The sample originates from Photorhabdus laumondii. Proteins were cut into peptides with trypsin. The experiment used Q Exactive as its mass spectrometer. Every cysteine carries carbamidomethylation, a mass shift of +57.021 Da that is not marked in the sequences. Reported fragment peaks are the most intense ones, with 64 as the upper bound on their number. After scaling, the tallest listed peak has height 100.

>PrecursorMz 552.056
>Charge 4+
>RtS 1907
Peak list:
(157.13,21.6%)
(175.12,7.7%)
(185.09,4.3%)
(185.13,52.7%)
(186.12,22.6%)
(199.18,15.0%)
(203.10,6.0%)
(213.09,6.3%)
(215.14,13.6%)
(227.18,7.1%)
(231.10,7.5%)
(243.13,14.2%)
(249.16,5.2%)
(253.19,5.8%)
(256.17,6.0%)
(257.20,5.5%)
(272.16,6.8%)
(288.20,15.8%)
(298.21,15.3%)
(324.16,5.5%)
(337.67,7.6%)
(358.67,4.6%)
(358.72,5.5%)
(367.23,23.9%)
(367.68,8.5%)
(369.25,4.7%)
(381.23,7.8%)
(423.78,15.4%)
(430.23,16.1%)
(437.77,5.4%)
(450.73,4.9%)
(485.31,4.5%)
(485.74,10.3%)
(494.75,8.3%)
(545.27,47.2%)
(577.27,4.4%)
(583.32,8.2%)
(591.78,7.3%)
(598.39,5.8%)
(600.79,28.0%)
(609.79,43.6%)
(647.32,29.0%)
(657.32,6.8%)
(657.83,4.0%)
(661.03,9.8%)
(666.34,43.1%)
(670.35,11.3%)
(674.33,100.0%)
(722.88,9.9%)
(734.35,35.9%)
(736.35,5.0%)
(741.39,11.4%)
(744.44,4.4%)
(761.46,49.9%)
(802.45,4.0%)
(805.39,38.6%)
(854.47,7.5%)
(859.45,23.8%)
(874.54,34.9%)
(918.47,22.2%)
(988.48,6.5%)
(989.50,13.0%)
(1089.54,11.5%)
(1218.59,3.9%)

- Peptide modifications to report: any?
  No, nothing to report.

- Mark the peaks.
  175.12  y1
288.20  y2
577.27  y4
674.33  y5
337.67  y5^2
859.45  y7
430.23  y7^2
988.48  y8
494.75  y8^2
1089.54  y9
545.27  y9^2
1218.59  y10
609.79  y10^2
666.34  y11^2
722.88  y12^2
257.20  b2
485.31  b4
761.46  b6
381.23  b6^2
874.54  b7
437.77  b7^2
485.74  y8-18^2
600.79  y10-18^2
657.83  y11-17^2
744.44  b6-17
186.12  internal GK
199.18  internal LI-28
203.10  internal ET-28
213.09  internal ET-18
215.14  internal IE-28
227.18  internal LI
231.10  internal ET
243.13  internal IE

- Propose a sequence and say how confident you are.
  KKVEYLIIETEGKPCELR (99%)

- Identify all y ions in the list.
  y1, y2, y4, y5, y7, y8, y9, y10, y11 and y12.

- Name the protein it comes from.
  Rho-binding antiterminator (rof, A0A6L9JK68), residues 49 to 66.

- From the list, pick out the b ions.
  b2, b4, b6 and b7.